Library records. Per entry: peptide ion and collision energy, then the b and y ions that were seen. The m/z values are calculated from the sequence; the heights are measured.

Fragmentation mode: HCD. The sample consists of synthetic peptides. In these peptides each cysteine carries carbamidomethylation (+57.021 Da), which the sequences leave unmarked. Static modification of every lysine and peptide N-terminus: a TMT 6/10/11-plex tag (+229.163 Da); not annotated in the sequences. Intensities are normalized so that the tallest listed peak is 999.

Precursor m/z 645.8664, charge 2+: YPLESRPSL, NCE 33
219.134|20 (y2)
316.187|310 (y3)
393.234|999 (b1)
449.753|40 (y8^2)
472.288|20 (y4)
488.277|649 (b6^2)
490.286|20 (b2)
536.803|20 (b7^2)
559.320|539 (y5)
580.319|60 (b8^2)
603.370|90 (b3)
688.362|40 (y6)
732.413|410 (b4)
801.446|30 (y7)
819.445|30 (b5)
898.499|769 (y8)
975.546|10 (b6)

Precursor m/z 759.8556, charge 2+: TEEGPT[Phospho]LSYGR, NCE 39
175.119|919 (y1)
232.140|360 (y2)
331.218|599 (b1)
395.204|280 (y3)
460.260|779 (b2)
482.236|420 (y4)
589.303|929 (b3)
595.320|529 (y5)
646.325|999 (b4)
743.377|50 (b5)

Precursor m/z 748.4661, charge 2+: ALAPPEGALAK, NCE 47
301.207|999 (b1)
376.276|200 (y1)
414.291|719 (b2)
447.313|190 (y2)
485.328|240 (b3)
506.305|10 (y8^2)
560.397|80 (y3)
582.381|10 (b4)
631.434|30 (y4)
688.456|90 (y5)
817.498|40 (y6)
914.551|60 (y7)
1011.604|40 (y8)

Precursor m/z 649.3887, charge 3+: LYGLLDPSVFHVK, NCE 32
306.705|330 (y3^2)
343.254|80 (b1)
376.276|450 (y1)
380.239|210 (y4^2)
429.774|80 (y5^2)
473.290|30 (y6^2)
475.344|529 (y2)
506.318|50 (b2)
521.816|859 (y7^2)
563.339|70 (b3)
579.329|20 (y8^2)
612.403|450 (y3)
676.423|200 (b4)
736.411|60 (b11^2)
759.471|290 (y4)
785.945|30 (b12^2)
789.507|150 (b5)
802.456|30 (y12^2)
858.540|40 (y5)
904.534|999 (b6)
945.572|30 (y6)
1042.625|50 (y7)
1088.619|110 (b8)
1157.652|10 (y8)
1187.687|80 (b9)
1334.756|80 (b10)

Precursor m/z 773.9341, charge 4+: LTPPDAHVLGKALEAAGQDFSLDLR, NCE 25
288.203|481 (y2)
481.269|666 (b7^2)
529.992|148 (b11^3)
530.803|777 (b8^2)
553.671|222 (b12^3)
587.345|407 (b9^2)
591.366|259 (b13^3)
603.346|74 (y5)
634.380|407 (b14^3)
658.059|370 (b15^3)
681.738|629 (b16^3)
700.745|222 (b17^3)
743.432|222 (b18^3)
750.414|111 (y6)
753.434|703 (b5)
757.088|111 (y19^3)
780.767|814 (y20^3)
781.774|296 (b19^3)
824.472|111 (b6)
830.797|74 (b20^3)
865.441|148 (y7)
935.844|740 (b23^3)
960.523|592 (y16^2)
961.530|148 (b7)
993.500|111 (y8)
1017.065|999 (y17^2)
1022.104|74 (b16^2)
1050.521|333 (y9)
1066.599|370 (y18^2)
1121.559|111 (y10)
1192.596|148 (y11)
1321.638|111 (y12)

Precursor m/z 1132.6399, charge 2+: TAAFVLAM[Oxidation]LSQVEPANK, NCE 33
331.218|100 (b1)
376.276|200 (y1)
402.255|150 (b2)
473.292|290 (b3)
490.319|150 (y2)
561.356|20 (y3)
620.361|400 (b4)
658.409|999 (y4)
719.429|500 (b5)
787.451|290 (y5)
832.513|370 (b6)
886.520|140 (y6)
903.550|290 (b7)
1014.578|80 (y7)
1050.586|90 (b8)
1163.670|60 (b9)
1214.694|70 (y9)
1250.702|30 (b10)
1361.730|40 (y10)
1378.760|20 (b11)
1432.767|40 (y11)
1477.829|30 (b12)
1545.851|30 (y12)
1606.871|40 (b13)
1644.919|10 (y13)

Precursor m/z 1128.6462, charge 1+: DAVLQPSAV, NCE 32
276.155|10 (y3)
345.197|140 (b1)
373.208|110 (y4)
416.234|390 (b2)
501.267|20 (y5)
515.303|799 (b3)
628.387|809 (b4)
756.445|999 (b5)
853.498|20 (b6)
940.530|40 (b7)
1011.567|30 (b8)

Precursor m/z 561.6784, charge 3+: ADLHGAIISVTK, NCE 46
301.207|30 (b1)
333.692|779 (b4^2)
362.203|999 (b5^2)
376.276|170 (y1)
397.722|260 (b6^2)
416.234|719 (b2)
454.264|10 (b7^2)
477.323|280 (y2)
529.318|799 (b3)
576.392|80 (y3)
663.424|220 (y4)
666.377|40 (b4)
723.399|70 (b5)
776.508|70 (y5)
794.436|40 (b6)
889.592|10 (y6)

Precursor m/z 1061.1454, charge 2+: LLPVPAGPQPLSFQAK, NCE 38
343.254|979 (b1)
376.276|180 (y1)
447.313|180 (y2)
456.338|999 (b2)
553.391|180 (b3)
575.371|110 (y3)
622.864|10 (y9^2)
651.374|20 (y10^2)
652.460|390 (b4)
722.440|100 (y4)
735.419|100 (y12^2)
809.472|170 (y5)
820.549|60 (b6)
833.480|10 (y14^2)
877.571|40 (b7)
922.556|20 (y6)
1019.609|350 (y7)
1102.682|40 (b9)
1147.667|10 (y8)
1244.720|60 (y9)
1301.741|80 (y10)
1372.779|30 (y11)
1469.831|180 (y12)
1568.900|10 (y13)
1665.953|40 (y14)

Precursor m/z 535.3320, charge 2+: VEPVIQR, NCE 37
175.119|809 (y1)
303.178|70 (y2)
329.239|350 (b1)
416.262|50 (y3)
458.281|769 (b2)
515.330|20 (y4)
555.334|200 (b3)
612.383|899 (y5)
654.402|999 (b4)
741.425|340 (y6)
767.486|509 (b5)
895.545|240 (b6)

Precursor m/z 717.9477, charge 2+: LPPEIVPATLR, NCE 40
175.119|380 (y1)
288.203|60 (y2)
343.254|929 (b1)
389.251|50 (y3)
440.307|60 (b2)
498.298|110 (y9^2)
546.824|240 (y10^2)
557.341|519 (y5)
656.409|180 (y6)
666.402|140 (b4)
769.493|270 (y7)
779.486|100 (b5)
878.555|60 (b6)
898.536|150 (y8)
995.588|320 (y9)
1092.641|999 (y10)